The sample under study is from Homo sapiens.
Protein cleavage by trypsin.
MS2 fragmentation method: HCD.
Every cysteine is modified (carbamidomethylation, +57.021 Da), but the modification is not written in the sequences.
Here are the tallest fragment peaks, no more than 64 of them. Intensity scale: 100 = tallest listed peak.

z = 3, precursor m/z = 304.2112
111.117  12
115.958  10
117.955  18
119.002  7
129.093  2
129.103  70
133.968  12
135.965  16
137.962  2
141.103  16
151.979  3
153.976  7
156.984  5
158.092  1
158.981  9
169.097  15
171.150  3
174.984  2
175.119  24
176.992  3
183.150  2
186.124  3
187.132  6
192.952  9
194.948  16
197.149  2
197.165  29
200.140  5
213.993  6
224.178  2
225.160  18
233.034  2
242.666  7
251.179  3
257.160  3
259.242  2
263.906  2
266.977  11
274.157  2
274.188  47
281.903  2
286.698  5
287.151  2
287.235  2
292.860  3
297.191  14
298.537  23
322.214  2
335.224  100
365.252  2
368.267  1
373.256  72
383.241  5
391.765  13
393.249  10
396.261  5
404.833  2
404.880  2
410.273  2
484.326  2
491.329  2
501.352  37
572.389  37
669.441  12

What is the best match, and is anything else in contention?
KIPAKVVR - 99%

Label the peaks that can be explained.
| m/z | ion |
|---|---|
| 141.10 | int PA-CO |
| 158.09 | y1-NH3+ |
| 169.10 | int PA |
| 175.12 | y1+ |
| 187.13 | y3++ |
| 200.14 | int AK |
| 224.18 | b2-H2O+ |
| 225.16 | b2-NH3+ |
| 242.67 | y4-NH3++ |
| 251.18 | y4++ |
| 257.16 | y2-NH3+ |
| 274.19 | y2+ |
| 286.70 | y5++ |
| 297.19 | int PAK |
| 298.54 | precursor-NH3+++ |
| 322.21 | b3-NH3+ |
| 335.22 | y6++ |
| 373.26 | y3+ |
| 391.77 | y7++ |
| 393.25 | b4-NH3+ |
| 396.26 | int PAKV |
| 410.27 | b4+ |
| 484.33 | y4-NH3+ |
| 501.35 | y4+ |
| 572.39 | y5+ |
| 669.44 | y6+ |

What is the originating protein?
C-C motif chemokine 21 (CCL21, O00585), residues 39 to 46.

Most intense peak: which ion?
Ion y6++ is the peak at m/z 335.224: the last 6 residues (PAKVVR), charge 2+.

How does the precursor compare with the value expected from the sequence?
The deviation from the calculated m/z of 304.2114 is -0.7 ppm.

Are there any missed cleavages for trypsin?
2 skipped, after K1 and K5.